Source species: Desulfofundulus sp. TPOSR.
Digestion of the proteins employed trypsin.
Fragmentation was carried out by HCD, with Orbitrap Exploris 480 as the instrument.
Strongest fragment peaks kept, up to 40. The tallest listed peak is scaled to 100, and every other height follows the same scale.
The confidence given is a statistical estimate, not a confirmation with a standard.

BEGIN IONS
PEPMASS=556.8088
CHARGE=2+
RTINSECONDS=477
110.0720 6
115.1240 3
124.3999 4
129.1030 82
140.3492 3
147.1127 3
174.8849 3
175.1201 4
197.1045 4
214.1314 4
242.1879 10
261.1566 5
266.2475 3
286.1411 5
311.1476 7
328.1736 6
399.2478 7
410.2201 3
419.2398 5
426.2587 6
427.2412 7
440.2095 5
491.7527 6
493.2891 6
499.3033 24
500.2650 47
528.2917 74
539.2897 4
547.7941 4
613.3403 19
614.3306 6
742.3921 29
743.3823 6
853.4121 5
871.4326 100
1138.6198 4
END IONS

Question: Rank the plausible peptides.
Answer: LKEENPQVR, secure, 98%

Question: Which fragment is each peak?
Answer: [(175.1201, "y1"), (242.1879, "b2"), (491.7527, "y8-NH3^2"), (499.3033, "y4"), (613.3403, "y5"), (742.3921, "y6"), (853.4121, "y7-H2O"), (871.4326, "y7")]

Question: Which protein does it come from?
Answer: Methanogenic corrinoid protein MtbC1 (SAMN02745219_02120, A0A1M6HVG3, Desulfofundulus thermosubterraneus), residues 170 to 178.

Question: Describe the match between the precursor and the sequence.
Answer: theoretical_mz=556.8066; error=+4.0 ppm.

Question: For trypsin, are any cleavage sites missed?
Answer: 1, C-terminal to K2.